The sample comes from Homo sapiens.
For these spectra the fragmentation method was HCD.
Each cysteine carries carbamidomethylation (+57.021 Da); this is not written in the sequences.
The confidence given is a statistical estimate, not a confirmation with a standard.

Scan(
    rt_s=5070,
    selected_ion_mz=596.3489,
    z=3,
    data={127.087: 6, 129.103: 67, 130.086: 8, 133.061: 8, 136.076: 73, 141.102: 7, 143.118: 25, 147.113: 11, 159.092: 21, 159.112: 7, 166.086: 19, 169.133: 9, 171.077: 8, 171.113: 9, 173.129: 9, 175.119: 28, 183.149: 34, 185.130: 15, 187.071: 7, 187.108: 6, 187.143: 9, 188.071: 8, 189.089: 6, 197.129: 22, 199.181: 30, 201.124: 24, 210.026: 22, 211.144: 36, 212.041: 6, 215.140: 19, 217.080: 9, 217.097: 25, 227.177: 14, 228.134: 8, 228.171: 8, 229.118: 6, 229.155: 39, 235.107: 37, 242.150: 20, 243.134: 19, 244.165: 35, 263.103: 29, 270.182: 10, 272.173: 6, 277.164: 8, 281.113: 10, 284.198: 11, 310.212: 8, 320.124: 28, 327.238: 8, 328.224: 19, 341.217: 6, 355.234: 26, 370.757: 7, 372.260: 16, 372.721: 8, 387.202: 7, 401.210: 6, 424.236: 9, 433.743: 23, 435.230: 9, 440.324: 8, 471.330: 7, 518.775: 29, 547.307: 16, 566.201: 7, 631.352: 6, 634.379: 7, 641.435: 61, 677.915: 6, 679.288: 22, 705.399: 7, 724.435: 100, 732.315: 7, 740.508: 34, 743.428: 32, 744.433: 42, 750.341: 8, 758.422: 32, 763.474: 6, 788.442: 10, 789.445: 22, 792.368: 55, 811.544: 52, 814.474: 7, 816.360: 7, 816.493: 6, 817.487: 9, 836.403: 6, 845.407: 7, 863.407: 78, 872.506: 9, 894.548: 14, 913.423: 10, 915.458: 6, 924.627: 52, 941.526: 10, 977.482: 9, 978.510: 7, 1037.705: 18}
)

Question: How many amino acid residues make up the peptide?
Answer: Its length is 17 residues.

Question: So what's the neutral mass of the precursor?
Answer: 1786.025 Da, where the mass equals 3 times (m/z − 1.00728).

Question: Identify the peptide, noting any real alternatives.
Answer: FDGLSETILAVGLVKPK, firm

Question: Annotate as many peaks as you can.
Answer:
863.407 → b8+
129.103 → y1-H2O+
641.435 → y6+
811.544 → y8+
924.627 → y9+
235.107 → a2+
244.165 → y2+
740.508 → y7+
263.103 → b2+
320.124 → b3+
355.234 → y3-NH3+
328.224 → int(TIL)
1037.705 → y10+
372.260 → y3+
147.113 → y1+
284.198 → y5-NH3++
270.182 → int(VGL)
130.086 → y1-NH3+
228.134 → int(AVG)
310.212 → int(TIL-H2O)
750.341 → b7+
845.407 → b8-H2O+
471.330 → y4+
370.757 → y7++
732.315 → b7-H2O+
677.915 → y13++
341.217 → int(LAVG)